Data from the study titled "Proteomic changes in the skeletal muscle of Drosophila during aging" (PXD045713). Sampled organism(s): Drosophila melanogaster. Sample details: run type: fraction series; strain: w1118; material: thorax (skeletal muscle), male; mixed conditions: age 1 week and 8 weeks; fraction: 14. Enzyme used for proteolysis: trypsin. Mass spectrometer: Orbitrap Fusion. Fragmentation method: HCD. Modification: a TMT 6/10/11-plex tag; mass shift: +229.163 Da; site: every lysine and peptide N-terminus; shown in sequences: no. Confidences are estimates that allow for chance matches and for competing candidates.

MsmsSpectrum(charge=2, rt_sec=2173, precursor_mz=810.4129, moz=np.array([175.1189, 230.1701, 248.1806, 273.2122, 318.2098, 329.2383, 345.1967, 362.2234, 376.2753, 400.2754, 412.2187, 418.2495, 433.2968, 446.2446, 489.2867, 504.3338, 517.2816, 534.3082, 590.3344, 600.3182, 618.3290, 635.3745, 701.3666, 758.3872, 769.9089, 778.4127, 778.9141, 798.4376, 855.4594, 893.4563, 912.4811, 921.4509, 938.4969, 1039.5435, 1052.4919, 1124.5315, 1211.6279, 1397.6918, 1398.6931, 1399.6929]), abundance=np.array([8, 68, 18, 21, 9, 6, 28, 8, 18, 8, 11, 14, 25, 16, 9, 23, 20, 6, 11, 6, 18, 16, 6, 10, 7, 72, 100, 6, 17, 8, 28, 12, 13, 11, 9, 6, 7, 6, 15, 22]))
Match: DTATM(ox)GYMAGK
Assignment confidence: 99%
Modifications: oxidation on M5 | Chemical formula: C63[13C]8H116N14[15N]2O22S2 | Monoisotopic mass: 1618.8101 Da | Explained intensity: 74% | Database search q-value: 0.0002 | Protein match: Heat shock protein 83 (Hsp83, P02828) | Residues: 606-616 | Neutral mass: 1618.811 Da
Annotated peaks: 230.1701 -> cleaved tag, 345.1967 -> b1, 376.2753 -> y1, 418.2495 -> a2, 433.2968 -> y2, 446.2446 -> b2, 489.2867 -> a3, 504.3338 -> y3, 517.2816 -> b3, 590.3344 -> a4, 600.3182 -> b4-H2O, 618.3290 -> b4, 635.3745 -> y4, 701.3666 -> b5-CH4SO, 758.3872 -> b6-CH4SO, 778.4127 -> p-CH4SO(2+), 778.9141 -> p-CH4SO(2+)+i, 798.4376 -> y5, 855.4594 -> y6, 921.4509 -> b7-CH4SO, 938.4969 -> y7-CH4SO, 1039.5435 -> y8-CH4SO, 1052.4919 -> b8-CH4SO, 1211.6279 -> y10-CH4SO